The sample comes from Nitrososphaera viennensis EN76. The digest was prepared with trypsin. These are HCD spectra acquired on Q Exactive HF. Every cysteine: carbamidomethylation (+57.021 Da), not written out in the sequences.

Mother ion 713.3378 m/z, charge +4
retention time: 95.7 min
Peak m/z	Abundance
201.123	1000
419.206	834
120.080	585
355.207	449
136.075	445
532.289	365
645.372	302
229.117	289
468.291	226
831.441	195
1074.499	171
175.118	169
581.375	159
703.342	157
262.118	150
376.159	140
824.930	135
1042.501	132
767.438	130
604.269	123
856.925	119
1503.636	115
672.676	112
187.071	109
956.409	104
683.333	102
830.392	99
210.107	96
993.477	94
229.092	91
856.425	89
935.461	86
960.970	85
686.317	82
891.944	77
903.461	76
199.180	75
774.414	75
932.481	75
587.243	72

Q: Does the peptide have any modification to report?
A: Yes, oxidation on M23.

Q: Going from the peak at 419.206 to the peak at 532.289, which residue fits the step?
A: The difference is 113.083, which corresponds to leucine or isoleucine (L/I), residue mass 113.084.

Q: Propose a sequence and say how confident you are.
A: DIFNNVYDSATFRDPYTGEIIPM[+15.9949]R, 99%

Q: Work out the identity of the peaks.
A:
120.080: imm(F)
136.075: imm(Y)
175.118: y1
187.071: GE internal
201.123: a2
210.107: y3²⁺
229.092: NN internal
229.117: b2
262.118: FN internal
355.207: y3-CH4SO
376.159: FNN internal
419.206: y3
468.291: y4-CH4SO
532.289: y4
581.375: y5-CH4SO
587.243: b5-NH3
604.269: b5
645.372: y5
686.317: b6-NH3
703.342: b6
767.438: y7-CH4SO
774.414: y6
831.441: y7
856.425: y14²⁺
856.925: y14²⁺ isotope
891.944: y15²⁺
903.461: y16-CH4SO²⁺
932.481: y8
935.461: y16²⁺
1042.501: y18-CH4SO²⁺
1074.499: y18²⁺

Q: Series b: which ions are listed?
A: b2, b5 and b6.

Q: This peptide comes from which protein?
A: Peptide/opine/nickel ABC uptake transporter, substrate-binding protein (NVIE_016160, A0A060HK31), residues 423 to 446.